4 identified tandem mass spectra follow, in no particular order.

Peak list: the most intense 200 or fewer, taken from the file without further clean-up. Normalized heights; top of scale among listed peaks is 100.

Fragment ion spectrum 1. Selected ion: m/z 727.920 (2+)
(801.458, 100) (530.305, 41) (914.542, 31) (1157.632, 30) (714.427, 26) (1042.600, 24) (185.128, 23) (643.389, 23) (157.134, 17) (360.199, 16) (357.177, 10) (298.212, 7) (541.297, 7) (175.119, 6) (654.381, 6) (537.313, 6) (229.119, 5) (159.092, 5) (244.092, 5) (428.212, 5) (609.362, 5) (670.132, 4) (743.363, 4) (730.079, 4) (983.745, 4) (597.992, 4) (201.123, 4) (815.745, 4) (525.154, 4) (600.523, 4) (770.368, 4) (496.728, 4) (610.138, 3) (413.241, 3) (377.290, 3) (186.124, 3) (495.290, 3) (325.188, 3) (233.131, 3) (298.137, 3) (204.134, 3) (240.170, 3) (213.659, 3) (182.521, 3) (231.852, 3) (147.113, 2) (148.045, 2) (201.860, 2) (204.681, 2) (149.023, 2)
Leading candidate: LALDQLSALGLGGAR
Certainty: 0.90
Peak identities: {"175.12": "y1", "360.20": "y4", "530.31": "y6", "643.39": "y7", "714.43": "y8", "801.46": "y9", "914.54": "y10", "1042.60": "y11", "1157.63": "y12", "185.13": "b2", "298.21": "b3", "413.24": "b4", "541.30": "b5", "654.38": "b6", "157.13": "a2", "201.12": "LS internal", "229.12": "LD internal", "244.09": "DQ internal", "357.18": "LDQ internal", "428.21": "ALDQ internal"}

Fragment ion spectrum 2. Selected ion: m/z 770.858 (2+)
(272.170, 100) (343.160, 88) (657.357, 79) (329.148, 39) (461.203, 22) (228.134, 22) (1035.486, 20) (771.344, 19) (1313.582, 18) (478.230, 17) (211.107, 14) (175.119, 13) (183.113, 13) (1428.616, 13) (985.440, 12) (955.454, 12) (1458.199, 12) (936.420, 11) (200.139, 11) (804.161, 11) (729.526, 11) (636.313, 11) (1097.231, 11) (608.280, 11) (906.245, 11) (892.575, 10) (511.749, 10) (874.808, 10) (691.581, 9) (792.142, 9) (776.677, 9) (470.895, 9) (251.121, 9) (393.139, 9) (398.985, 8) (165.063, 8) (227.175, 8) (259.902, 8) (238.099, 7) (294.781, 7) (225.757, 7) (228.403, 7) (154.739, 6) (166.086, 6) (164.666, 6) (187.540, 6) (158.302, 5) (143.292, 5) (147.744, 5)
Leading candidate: LNDYVNADHGLYF
Certainty: 0.99
Peak identities: {"166.09": "y1", "329.15": "y2", "636.31": "y5", "936.42": "y8", "1035.49": "y9", "1313.58": "y11", "228.13": "b2", "343.16": "b3", "211.11": "b2-NH3", "200.14": "a2", "393.14": "NDY internal"}

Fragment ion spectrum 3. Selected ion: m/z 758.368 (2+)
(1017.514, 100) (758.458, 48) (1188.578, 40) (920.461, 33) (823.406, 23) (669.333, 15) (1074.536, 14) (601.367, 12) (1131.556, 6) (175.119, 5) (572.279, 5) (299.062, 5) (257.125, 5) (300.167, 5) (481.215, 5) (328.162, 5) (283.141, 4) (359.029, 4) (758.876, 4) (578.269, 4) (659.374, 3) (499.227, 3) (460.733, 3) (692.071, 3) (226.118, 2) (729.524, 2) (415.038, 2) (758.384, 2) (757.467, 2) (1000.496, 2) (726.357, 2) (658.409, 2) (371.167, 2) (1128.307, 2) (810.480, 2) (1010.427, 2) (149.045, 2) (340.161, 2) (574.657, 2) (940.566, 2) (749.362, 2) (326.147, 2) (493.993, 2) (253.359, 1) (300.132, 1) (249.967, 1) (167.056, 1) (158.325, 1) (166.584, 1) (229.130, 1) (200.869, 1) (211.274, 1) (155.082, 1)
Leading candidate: GAAGAGGGPPPGPPGAGDR
Certainty: 0.99
Peak identities: {"175.12": "y1", "572.28": "y6", "669.33": "y7", "726.36": "y8", "823.41": "y9", "920.46": "y10", "460.73": "y10^2", "1017.51": "y11", "1074.54": "y12", "1131.56": "y13", "1188.58": "y14", "257.13": "b4", "328.16": "b5", "499.23": "b8", "1000.50": "y11-NH3", "481.22": "b8-H2O", "578.27": "b9-H2O", "229.13": "a4", "300.17": "a5", "749.36": "precursor-H2O^2", "155.08": "GP internal", "226.12": "PGA internal", "283.14": "PGAG internal"}

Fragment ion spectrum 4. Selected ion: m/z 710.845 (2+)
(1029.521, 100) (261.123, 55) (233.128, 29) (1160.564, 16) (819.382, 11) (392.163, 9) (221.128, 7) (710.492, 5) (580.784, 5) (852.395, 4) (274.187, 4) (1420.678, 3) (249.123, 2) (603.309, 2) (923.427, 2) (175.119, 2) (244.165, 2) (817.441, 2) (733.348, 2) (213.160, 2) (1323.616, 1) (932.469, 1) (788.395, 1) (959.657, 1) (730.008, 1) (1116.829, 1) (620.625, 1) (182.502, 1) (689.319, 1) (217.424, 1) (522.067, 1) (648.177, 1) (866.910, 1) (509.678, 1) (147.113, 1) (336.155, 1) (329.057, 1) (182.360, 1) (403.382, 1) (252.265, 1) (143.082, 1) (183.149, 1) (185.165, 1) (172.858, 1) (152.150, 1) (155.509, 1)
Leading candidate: PYMPLSEAEEVR
Certainty: 0.99
Peak identities: {"175.12": "y1", "274.19": "y2", "603.31": "y5", "819.38": "y7", "932.47": "y8", "1029.52": "y9", "1160.56": "y10", "580.78": "y10^2", "1323.62": "y11", "261.12": "b2", "392.16": "b3", "233.13": "a2", "1420.68": "precursor"}

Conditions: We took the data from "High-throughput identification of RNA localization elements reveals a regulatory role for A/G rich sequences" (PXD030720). The sample under study is from Mus musculus. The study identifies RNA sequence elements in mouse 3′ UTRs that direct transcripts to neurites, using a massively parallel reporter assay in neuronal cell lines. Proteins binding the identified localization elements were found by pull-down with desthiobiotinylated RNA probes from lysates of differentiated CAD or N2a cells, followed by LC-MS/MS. Digestion was done with trypsin. Instrument = Q Exactive HF. The software merged each recognised isotope cluster into one peak at charge 1.